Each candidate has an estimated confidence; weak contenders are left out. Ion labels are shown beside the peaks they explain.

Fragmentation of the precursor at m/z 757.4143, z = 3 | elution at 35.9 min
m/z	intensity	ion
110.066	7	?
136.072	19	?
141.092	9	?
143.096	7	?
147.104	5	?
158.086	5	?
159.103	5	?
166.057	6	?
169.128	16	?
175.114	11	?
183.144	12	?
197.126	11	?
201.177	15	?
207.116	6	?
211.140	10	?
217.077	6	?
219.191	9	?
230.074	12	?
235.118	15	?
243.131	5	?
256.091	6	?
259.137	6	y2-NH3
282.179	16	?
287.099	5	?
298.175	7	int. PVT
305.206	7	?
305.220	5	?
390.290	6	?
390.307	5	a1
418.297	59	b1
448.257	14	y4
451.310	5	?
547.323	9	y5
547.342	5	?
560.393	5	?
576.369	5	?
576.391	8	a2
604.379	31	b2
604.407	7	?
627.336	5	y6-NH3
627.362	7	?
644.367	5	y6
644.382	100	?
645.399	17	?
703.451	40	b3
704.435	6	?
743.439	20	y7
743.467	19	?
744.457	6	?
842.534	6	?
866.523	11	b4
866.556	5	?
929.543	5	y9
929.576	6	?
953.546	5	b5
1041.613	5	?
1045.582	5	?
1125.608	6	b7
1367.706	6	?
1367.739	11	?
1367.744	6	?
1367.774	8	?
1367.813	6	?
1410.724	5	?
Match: [iTRAQ8plex]-IWVYSGDTDSVVPVTATR (0.99)
PTMs: an iTRAQ 8-plex tag on the N-terminus
Theoretical neutral mass: 2269.1897 Da
Matched intensity: 33%
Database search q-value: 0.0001
Observed mass: 2269.221 Da
Residues the ladder does not order: G6-D7, T8-D9, S10-V11, T15-R18

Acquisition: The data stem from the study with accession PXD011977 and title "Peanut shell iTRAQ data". The biological material was derived from Arachis hypogaea. Sample details: run type: fraction series; material: shell; extract: high-pH reversed-phase peptide fraction; itraq channels: mixed treatment conditions. Proteins were proteolysed with trypsin. MS instrument: TripleTOF 5600.